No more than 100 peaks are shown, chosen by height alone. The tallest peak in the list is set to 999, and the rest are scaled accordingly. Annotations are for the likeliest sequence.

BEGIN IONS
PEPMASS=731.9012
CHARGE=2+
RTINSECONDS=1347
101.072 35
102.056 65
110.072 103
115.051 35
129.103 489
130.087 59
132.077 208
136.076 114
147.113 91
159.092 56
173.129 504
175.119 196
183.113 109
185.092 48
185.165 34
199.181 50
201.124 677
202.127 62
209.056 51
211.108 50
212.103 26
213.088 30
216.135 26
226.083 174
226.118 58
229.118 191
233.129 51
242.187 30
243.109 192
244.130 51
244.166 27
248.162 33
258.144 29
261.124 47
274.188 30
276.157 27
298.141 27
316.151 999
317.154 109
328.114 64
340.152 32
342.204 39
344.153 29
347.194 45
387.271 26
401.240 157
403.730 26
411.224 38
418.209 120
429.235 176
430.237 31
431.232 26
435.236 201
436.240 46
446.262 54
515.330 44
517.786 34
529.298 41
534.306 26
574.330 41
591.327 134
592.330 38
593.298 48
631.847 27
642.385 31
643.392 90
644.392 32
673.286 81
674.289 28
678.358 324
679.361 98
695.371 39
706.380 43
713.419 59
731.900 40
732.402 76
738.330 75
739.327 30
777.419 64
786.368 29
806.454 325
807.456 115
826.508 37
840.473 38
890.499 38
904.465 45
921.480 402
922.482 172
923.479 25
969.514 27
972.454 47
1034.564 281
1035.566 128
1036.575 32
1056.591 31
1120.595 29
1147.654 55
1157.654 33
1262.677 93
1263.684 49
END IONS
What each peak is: imm(Y) 136.08, a2 173.13, y1 175.12, b2-H2O 183.11, b2 201.12, b2 iso1 202.13, int KS 216.14, int LD 229.12, int PY-CO 233.13, int DK 244.13, int PY 261.12, b3-H2O 298.14, b3 316.15, b3 iso1 317.15, int LDI 342.20, a4 401.24, y7^2 403.73, b4-H2O 411.22, y3-NH3 418.21, b4 429.24, b4 iso1 430.24, y3 435.24, y3 iso1 436.24, y9^2 517.79, y4 534.31, y10^2 574.33, y5 591.33, y5 iso1 592.33, y11^2 631.85, y6 678.36, y6 iso1 679.36, parent^2 731.90, y7 806.45, y7 iso1 807.46, y8 921.48, y8 iso1 922.48, y8 iso2 923.48, y9 1034.56, y9 iso1 1035.57, y9 iso2 1036.58, y10 1147.65, y11 1262.68, y11 iso1 1263.68
Leading candidate: SLDIIDKSGVPYR
Estimated confidence: 0.99
Modifications: none | Share of listed intensity explained: 65% | Cleavages seen: 10 of 12 | Protein: Thiamine-binding protein domain-containing protein (NITMOv2_1746, A0A0K2GB19) | Species: Nitrospira moscoviensis | Neutral mass: 1461.788 Da
Probably mixed in: NQTTELALM[Oxidation]VAEK, 2+, precursor 732.38. Ions: y1 147.11, b2 243.11, y2 276.16, y3 347.19, y4 446.26, y5 593.30, y6 706.38, y7 777.42, y8 890.50, y10 1120.60

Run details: The sample originates from Nitrospira moscoviensis. Proteins were proteolysed with trypsin. For these measurements the instrument was Q Exactive.